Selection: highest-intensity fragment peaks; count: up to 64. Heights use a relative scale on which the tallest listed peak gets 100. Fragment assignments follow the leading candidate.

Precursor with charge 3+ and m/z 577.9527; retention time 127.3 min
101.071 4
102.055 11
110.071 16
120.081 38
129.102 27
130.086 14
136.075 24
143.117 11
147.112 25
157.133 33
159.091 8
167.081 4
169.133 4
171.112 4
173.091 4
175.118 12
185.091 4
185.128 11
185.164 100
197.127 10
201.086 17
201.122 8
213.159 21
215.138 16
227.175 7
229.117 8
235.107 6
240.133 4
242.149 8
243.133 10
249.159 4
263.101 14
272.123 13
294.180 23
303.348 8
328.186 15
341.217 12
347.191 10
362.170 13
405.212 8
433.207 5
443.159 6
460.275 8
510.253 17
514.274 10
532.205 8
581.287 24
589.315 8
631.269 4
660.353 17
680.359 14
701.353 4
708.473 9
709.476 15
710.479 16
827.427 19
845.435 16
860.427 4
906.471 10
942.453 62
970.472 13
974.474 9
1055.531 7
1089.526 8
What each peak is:
Q immonium 101.07
a1 102.06
y1-H2O 129.10
y1-NH3 130.09
y1 147.11
y3 347.19
b4-H2O 443.16
y4 460.28
b5 532.21
y5 589.32
y6 660.35
y8-H2O 827.43
y8 845.44
y9 974.47
Sequences that fit:
  EMAEAIIEGQAELAEK, probability 99%
Modifications: none
Elemental formula: C73H122N18O28S
Theoretical neutral mass: 1730.8397 Da
Explained intensity: 20%
Bond coverage: 8 of 15
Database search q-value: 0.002
Stretches of unproven order: E1-A5, G9-Q10, A14-E15

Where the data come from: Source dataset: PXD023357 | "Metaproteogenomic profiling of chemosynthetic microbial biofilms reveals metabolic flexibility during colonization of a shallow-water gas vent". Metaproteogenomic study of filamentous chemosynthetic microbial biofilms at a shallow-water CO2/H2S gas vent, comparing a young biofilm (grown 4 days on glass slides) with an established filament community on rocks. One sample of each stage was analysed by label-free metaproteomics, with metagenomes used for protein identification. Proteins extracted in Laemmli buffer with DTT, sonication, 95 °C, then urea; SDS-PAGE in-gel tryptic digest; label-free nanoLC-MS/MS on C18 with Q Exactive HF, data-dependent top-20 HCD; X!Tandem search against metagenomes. Sample conditions: organism: microbial mat metagenome (Epsilon- and Gammaproteobacteria); material: filamentous microbial biofilm; setting: shallow-water marine gas vent, about 3 m depth; extract: total protein, Laemmli buffer and urea, in-gel trypsin digest; method: label-free nanoLC-MS/MS, C18, Q Exactive HF, data-dependent acquisition. enzyme=trypsin.